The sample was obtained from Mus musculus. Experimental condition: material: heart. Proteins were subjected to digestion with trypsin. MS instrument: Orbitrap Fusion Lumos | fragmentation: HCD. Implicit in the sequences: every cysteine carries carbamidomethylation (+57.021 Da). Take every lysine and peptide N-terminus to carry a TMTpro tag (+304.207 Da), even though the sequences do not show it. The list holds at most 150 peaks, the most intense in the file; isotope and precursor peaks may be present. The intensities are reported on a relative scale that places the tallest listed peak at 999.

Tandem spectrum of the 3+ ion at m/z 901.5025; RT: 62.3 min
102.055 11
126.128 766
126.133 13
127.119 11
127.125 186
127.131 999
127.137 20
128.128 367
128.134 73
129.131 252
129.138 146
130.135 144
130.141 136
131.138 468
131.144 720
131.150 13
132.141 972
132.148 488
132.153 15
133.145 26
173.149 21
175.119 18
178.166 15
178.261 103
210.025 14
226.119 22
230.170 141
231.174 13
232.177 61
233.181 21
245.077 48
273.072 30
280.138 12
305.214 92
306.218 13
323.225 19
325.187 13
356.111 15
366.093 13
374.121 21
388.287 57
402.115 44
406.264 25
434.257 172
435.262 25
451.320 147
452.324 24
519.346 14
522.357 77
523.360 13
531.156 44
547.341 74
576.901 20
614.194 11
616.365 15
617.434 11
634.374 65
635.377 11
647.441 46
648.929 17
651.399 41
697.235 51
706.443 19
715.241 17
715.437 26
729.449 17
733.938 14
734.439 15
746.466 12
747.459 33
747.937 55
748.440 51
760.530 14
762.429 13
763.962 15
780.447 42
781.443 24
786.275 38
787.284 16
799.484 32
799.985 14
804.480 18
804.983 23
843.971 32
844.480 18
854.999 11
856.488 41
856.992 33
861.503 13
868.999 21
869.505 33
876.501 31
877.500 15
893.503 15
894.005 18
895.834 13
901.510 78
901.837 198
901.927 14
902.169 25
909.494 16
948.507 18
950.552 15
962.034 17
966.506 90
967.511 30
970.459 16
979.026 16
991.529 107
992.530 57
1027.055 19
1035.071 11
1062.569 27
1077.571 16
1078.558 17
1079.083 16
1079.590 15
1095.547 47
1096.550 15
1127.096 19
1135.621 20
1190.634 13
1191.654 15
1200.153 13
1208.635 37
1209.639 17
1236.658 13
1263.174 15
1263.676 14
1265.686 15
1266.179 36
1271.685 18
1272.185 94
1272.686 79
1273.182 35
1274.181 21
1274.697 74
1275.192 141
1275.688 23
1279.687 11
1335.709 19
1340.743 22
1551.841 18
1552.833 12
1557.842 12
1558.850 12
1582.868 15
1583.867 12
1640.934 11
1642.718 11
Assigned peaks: 451.320 -> y1+, 522.357 -> y2+, 651.399 -> y3+, 780.447 -> y4+, 909.494 -> y5+, 966.506 -> y6+, 1095.547 -> y7+, 1208.635 -> y8+, 1640.934 -> y9+, 856.488 -> y10++, 1035.071 -> y13++, 434.257 -> b1+, 547.341 -> b2+, 634.374 -> b3+, 747.459 -> b4+, 876.501 -> b5+, 991.529 -> b6+, 1062.569 -> b7+, 747.937 -> b8++, 804.480 -> b9++, 868.999 -> b10++, 962.034 -> b12++, 762.429 -> y4-H2O+, 1190.634 -> y8-H2O+, 616.365 -> b3-H2O+, 729.449 -> b4-H2O+, 406.264 -> a1+, 519.346 -> a2+, 895.834 -> prec-NH3+++, 617.434 -> int. AKL, 102.055 -> E immonium, 305.214 -> intact tag, 126.128 -> reporter, 126.133 -> reporter, 127.119 -> reporter, 127.125 -> reporter, 127.131 -> reporter, 127.137 -> reporter, 128.128 -> reporter, 128.134 -> reporter, 129.131 -> reporter, 129.138 -> reporter, 130.135 -> reporter, 130.141 -> reporter, 131.138 -> reporter, 131.144 -> reporter, 131.150 -> reporter, 132.141 -> reporter, 132.148 -> reporter, 132.153 -> reporter, 133.145 -> reporter, 306.218 -> intact tag isotope, 435.262 -> b1+ isotope, 452.324 -> y1+ isotope, 523.360 -> y2+ isotope, 635.377 -> b3+ isotope, 748.440 -> b8++ isotope, 781.443 -> y4+ isotope, 804.983 -> b9++ isotope, 856.992 -> y10++ isotope, 869.505 -> b10++ isotope, 877.500 -> b5+ isotope, 967.511 -> y6+ isotope, 992.530 -> b6+ isotope, 1096.550 -> y7+ isotope, 1209.639 -> y8+ isotope
Call: EISIEDAKLEGEEEAK [near certain]
Modified residues: only the fixed ones; Calculated mass: 2701.4843 Da; Precursor error: +0.5 ppm; Matched intensity: 75%; Source protein: Ryanodine receptor 2 (Ryr2, E9Q401); Residues the ladder does not order: none